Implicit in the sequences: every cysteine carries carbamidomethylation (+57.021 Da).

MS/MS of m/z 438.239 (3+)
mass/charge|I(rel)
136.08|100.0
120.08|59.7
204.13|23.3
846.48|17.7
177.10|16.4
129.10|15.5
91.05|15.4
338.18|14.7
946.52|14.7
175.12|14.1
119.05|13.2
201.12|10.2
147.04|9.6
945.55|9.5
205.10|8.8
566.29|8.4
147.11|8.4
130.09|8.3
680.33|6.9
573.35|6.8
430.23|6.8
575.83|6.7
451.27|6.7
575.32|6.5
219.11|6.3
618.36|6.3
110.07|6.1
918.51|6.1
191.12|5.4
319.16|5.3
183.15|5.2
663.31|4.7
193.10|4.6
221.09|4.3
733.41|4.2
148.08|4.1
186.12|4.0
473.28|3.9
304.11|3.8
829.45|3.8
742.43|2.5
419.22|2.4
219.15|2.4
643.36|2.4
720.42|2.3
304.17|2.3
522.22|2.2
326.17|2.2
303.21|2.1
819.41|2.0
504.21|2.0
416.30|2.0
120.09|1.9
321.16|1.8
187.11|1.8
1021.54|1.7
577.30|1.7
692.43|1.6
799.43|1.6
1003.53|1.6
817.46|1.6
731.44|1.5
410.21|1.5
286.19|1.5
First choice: YGFVLRFPEGK [very high]
Modified residues: none | Calculated monoisotopic mass: 1311.6976 Da | Matched intensity: 60% | Bond coverage: 9 of 10 | Measured neutral mass: 1311.695 Da | Stretches of unproven order: P8-E9
Annotated peaks:
136.08,Y immonium
120.08,F immonium
204.13,y2
846.48,y7
177.10,int GF-CO
129.10,y1-H2O
945.55,y8
205.10,int GF
147.11,y1
130.09,y1-NH3
430.23,y4
575.83,y10 2+ M+1
575.32,y10 2+
193.10,a2
221.09,b2
733.41,y6
186.12,y2-H2O
473.28,y8 2+
829.45,y7-NH3
304.17,int GFV
187.11,y2-NH3
577.30,y5
Likely also present: FATSDLNDLYR [z=3] - y1 175.12, b2 219.11, y2 338.18, y3 451.27, b5 522.22, y4 566.29, y5 680.33

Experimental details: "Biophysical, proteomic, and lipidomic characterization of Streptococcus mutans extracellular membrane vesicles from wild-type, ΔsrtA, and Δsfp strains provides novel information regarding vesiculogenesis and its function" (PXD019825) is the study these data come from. Species of origin: Streptococcus mutans serotype C. Experimental condition: material: cytoplasmic membrane; medium: Terleckyj defined medium; genotype: srtA deletion. Proteolysis was carried out with trypsin. Run on Q Exactive HF.